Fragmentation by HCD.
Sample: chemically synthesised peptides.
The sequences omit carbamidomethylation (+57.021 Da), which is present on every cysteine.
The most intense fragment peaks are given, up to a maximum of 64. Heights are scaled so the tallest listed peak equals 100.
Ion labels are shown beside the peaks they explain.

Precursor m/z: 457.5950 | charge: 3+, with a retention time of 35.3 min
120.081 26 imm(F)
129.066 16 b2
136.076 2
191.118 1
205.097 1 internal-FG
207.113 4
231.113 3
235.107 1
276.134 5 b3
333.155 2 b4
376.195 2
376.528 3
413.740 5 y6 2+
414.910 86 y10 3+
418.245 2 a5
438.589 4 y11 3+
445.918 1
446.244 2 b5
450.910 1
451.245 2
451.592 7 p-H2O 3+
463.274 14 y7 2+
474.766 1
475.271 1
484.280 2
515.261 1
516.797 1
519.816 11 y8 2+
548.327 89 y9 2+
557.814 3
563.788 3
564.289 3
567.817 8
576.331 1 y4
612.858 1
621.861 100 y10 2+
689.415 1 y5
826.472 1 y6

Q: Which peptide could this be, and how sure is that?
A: GAFGIVHLCLRK, 0.99